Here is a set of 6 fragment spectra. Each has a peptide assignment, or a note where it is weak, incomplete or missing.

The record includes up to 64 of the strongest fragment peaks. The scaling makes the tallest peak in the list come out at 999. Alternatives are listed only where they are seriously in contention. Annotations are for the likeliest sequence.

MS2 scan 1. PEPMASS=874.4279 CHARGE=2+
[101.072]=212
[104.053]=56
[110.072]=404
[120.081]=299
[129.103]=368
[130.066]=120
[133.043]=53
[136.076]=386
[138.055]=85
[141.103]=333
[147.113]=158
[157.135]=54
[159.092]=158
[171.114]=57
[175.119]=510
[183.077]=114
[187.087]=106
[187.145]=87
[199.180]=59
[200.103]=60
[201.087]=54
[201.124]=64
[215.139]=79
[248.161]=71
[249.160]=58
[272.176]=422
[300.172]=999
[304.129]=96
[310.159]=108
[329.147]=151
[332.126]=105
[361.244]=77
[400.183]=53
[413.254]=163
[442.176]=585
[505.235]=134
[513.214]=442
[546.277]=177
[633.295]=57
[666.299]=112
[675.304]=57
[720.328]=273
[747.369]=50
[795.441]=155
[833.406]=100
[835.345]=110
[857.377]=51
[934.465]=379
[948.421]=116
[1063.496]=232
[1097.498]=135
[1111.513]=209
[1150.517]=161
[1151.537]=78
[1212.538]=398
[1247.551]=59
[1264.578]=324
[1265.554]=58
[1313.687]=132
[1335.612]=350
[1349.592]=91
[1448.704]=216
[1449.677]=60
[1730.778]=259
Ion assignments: y1 +R = 175.119, y5 = 505.235, y6 +Q = 633.295, y7 +S = 720.328, y8 +L = 833.406, y9 +T = 934.465, y10 +E = 1063.496, y11 +S = 1150.517, y12 +N = 1264.578, y13 +A = 1335.612, y14 +L = 1448.704, b2 +LW = 300.172, b3 +L = 413.254, y12-NH3 = 1247.551, a2 = 272.176, imm. Q = 101.072, imm. W = 159.092
Top hit: LWLANSETLSQGTGDR - high, 90%
Intensity explained: 40%; Taxon: Trypanosoma brucei; Order not shown by the fragments: L1-W2, G12-D15

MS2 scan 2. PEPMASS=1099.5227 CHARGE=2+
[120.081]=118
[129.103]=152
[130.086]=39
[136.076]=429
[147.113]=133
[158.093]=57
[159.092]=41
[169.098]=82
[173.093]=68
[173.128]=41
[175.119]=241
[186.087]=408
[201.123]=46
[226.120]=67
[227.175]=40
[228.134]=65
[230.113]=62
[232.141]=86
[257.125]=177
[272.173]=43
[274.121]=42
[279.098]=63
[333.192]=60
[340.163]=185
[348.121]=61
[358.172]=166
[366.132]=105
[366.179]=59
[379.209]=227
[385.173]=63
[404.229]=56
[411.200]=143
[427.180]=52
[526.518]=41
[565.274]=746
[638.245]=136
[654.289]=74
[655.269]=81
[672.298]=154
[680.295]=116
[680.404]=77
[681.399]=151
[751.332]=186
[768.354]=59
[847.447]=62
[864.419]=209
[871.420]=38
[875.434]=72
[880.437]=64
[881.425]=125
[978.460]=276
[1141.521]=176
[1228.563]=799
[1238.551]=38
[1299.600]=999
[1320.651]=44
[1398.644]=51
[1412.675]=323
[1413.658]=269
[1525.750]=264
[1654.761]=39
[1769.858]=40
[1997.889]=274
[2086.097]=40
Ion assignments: y1 +R = 175.119, y2 +G = 232.141, y3 +F = 379.209, y5 +GE = 565.274, y6 +D = 680.295, y7 +A = 751.332, y8 +L = 864.419, y9 +N = 978.460, y10 +Y = 1141.521, y11 +S = 1228.563, y12 +A = 1299.600, y13 +L = 1412.675, y14 +L = 1525.750, b2 +NA = 186.087, b3 +A = 257.125, b4 +T = 358.172, b7 +ANE = 672.298, b4-H2O = 340.163, b5-H2O = 411.200, b7-H2O = 654.289, b7-NH3 = 655.269, b8-NH3 = 768.354, b9-NH3 = 881.425, a2 = 158.093, internal AT = 173.093, internal LL = 227.175, internal NL = 228.134, imm. F = 120.081, imm. Y = 136.076
Top hit: NAATANELLASYNLADGEFGR as its M+1 isotope - moderate, 80%; or NAATAN(deam)ELLASYNLADGEFGR - very low, 10%
A deamidated peptide is hard to tell from a heavier isotope of the unmodified one.
Taxon: Trypanosoma brucei

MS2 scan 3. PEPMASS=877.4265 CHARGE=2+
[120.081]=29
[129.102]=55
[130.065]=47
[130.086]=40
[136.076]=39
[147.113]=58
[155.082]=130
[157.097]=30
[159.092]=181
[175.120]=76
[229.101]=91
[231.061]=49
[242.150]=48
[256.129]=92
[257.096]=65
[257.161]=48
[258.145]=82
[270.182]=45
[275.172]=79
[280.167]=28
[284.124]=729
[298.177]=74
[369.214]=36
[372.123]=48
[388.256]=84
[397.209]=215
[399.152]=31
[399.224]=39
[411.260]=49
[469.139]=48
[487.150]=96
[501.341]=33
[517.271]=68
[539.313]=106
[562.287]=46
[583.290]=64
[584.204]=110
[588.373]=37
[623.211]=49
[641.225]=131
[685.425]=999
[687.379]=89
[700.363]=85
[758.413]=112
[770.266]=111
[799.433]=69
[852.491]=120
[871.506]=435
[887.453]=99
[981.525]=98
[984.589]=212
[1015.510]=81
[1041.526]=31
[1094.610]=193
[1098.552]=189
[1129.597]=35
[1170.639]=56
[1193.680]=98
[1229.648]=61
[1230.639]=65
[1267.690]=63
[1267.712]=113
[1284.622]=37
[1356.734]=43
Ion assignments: y1 +K = 147.113, y2 +Q = 275.172, y3 +L = 388.256, y4 +L = 501.341, y5 +S = 588.373, y6 +P = 685.425, y7 +W = 871.506, y8 +L = 984.589, y11 +PGE = 1267.712, b2 +C(pyrocam)I = 257.096, b3 +D = 372.123, b4 +D = 487.150, b5 +P = 584.204, b6 +G = 641.225, b7 +E = 770.266, y1-H2O = 129.102, y1-NH3 = 130.086, y2-H2O = 257.161, y2-NH3 = 258.145, b4-H2O = 469.139, b6-H2O = 623.211, a2 = 229.101, internal PG = 155.082, internal DD = 231.061, internal LQ = 242.150, internal PSL-H2O = 280.167, internal PGE = 284.124, internal PSL = 298.177, internal PGEL = 397.209, internal DPGE = 399.152, internal PSLL = 411.260, internal PGELW = 583.290, imm. W = 159.092
Top hit: C(pyrocam)IDDPGELWPSLLQK - moderate, 75%; or another sequence or form - very low, 25%

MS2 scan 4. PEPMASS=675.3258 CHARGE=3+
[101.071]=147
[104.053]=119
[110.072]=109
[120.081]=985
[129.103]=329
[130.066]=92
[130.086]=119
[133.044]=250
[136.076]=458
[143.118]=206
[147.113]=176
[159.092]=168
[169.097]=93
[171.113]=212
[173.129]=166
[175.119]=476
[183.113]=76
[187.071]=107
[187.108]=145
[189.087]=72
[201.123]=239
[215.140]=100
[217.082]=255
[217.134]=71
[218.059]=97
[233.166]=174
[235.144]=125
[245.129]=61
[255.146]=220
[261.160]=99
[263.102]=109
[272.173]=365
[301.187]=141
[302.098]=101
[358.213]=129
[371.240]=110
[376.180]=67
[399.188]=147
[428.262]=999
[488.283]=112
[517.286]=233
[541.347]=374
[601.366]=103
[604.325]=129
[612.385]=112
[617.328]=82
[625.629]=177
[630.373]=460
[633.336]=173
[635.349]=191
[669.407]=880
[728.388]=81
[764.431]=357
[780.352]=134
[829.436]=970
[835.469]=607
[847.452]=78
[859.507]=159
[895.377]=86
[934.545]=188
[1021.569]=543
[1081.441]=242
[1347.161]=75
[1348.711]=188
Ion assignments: y1 +R = 175.119, y2 +P = 272.173, y3 +V = 371.240, y4 +G = 428.262, y5 +L = 541.347, y6 +A = 612.385, y7 +G = 669.407, y8 +C(cam) = 829.436, b2 +VA = 171.113, b7 = 780.352, b8 +D = 895.377, b10 +AD = 1081.441, y2-NH3 = 255.146, a2 = 143.118, internal DA = 187.071, internal C(cam)G = 218.059, internal FD = 263.102, internal DAD = 302.098, imm. F = 120.081, imm. C(cam) = 133.044
Top hit: VAFDEAFDADIC(cam)GALGVPR as its M+1 isotope - very high, 99%
Intensity explained: 47%; Taxon: Trypanosoma brucei; Order not shown by the fragments: V1-A2, F3-F7, A9-D10

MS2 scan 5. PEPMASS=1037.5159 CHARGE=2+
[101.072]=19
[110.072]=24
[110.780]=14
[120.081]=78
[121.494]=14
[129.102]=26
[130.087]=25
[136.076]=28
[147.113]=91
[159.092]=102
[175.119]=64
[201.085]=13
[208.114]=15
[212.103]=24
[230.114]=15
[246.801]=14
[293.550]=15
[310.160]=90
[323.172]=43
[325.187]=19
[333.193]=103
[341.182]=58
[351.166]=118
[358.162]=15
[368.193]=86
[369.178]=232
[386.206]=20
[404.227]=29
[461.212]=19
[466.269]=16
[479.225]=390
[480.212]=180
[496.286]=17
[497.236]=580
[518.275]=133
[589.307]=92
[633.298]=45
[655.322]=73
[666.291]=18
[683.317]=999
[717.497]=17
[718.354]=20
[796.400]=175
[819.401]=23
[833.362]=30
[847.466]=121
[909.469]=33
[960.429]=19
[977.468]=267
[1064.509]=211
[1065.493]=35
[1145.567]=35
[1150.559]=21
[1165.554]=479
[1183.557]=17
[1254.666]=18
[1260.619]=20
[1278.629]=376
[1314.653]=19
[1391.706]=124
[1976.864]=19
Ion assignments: none made
Top hit: none found

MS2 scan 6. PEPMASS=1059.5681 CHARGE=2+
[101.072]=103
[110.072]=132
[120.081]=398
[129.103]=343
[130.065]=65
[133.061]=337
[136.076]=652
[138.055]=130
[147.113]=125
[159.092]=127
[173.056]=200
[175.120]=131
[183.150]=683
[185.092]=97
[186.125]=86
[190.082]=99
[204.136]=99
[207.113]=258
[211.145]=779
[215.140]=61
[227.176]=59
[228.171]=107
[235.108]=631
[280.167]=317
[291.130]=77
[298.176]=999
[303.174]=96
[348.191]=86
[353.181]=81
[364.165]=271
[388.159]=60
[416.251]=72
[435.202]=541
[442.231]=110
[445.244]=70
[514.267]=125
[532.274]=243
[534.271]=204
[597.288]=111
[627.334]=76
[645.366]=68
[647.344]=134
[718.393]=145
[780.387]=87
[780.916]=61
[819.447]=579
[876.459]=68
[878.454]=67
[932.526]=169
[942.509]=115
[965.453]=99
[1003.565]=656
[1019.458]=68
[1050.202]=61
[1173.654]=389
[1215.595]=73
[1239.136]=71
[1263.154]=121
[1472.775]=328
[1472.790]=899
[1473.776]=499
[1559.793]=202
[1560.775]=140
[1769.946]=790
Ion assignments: y1 +K = 147.113, y2 +G = 204.136, y3 +C(cam) = 364.165, y4 +A = 435.202, y5 +V = 534.271, y6 +L = 647.344, y7 +A = 718.393, y8 +T = 819.447, y9 +I = 932.526, y10 +A = 1003.565, y12 +GI = 1173.654, y15 +PSD = 1472.775, y16 +S = 1559.793, y18 +PL = 1769.946, b2 +YA = 235.108, b3 +L = 348.191, b4 +P = 445.244, b6 +LS = 645.366, y1-H2O = 129.103, y2-H2O = 186.125, y18-H2O²⁺ = 876.459, a2 = 207.113, internal DG = 173.056, internal LP-CO = 183.150, internal SP = 185.092, internal LP = 211.145, internal IT = 215.140, internal PLS-H2O = 280.167, internal PLS = 298.176, internal PLSPSD = 597.288, imm. Y = 136.076, y15 iso1 = 1473.776
Top hit: YALPLSPSDGIAITALVAC(cam)GK as its M+1 isotope - very high, 99%
Intensity explained: 70%; Taxon: Trypanosoma brucei; Order not shown by the fragments: Y1-A2, P7-D9, G10-I11

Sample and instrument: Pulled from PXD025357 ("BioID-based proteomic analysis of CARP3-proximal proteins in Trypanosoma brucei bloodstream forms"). The material is from Trypanosoma brucei. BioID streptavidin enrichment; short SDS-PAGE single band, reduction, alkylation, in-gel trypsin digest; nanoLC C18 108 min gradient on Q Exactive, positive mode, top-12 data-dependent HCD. Proteins were proteolysed with trypsin. The data come from Q Exactive. Fragment m/z values are singly charged equivalents where a charge could be assigned, and as recorded otherwise.